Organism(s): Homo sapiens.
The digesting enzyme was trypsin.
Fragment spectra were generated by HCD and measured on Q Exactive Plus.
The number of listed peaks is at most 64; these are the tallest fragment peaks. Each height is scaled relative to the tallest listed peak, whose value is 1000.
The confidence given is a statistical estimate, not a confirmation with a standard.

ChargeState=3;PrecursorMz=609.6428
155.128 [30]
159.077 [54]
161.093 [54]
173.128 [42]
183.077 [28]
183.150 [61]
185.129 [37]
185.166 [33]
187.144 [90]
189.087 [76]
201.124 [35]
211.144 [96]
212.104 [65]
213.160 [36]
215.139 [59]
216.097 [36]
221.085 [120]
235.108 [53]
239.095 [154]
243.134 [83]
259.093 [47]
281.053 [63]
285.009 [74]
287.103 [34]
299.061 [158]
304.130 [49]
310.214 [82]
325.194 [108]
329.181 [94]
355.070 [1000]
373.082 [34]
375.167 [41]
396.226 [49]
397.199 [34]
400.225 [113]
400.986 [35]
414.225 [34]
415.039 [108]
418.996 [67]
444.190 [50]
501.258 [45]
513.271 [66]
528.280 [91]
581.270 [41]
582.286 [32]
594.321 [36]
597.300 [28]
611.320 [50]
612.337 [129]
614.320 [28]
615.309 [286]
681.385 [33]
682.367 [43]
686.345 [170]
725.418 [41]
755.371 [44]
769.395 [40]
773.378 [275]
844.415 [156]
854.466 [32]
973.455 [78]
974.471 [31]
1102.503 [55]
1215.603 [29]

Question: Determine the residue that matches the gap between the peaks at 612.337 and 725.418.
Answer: Subtraction gives 113.081, which matches the residue mass of leucine or isoleucine (L/I) (113.084).

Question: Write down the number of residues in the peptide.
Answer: Length: 18 residues.

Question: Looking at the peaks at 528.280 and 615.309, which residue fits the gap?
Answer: Observed difference: 87.029. Matching residue: serine (S). Residue mass: 87.032.

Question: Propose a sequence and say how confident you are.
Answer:
1. TSNPLVLEEASASQAGSR[Label:13C(6)15N(4)], 0.99

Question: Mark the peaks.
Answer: 161.093 a2, 185.129 y1, 189.087 b2, 216.097 int AGS, 310.214 int PLV, 329.181 y3, 400.225 y4, 513.271 b5, 528.280 y5, 594.321 b6-H2O, 597.300 y6-H2O, 612.337 b6, 615.309 y6, 681.385 int PLVLEE, 686.345 y7, 725.418 b7, 755.371 y8-H2O, 773.378 y8, 844.415 y9, 854.466 b8, 973.455 y10, 1102.503 y11, 1215.603 y12

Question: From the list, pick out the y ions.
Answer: y1, y3, y4, y5, y6, y7, y8, y9, y10, y11 and y12.

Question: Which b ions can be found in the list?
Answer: b2, b5, b6, b7 and b8.

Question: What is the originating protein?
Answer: ATP-binding cassette sub-family F member 3 (ABCF3, Q9NUQ8), residues 145 to 162.

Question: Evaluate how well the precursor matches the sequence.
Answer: Since the calculated m/z is 609.6421, the error works out to +1.1 ppm.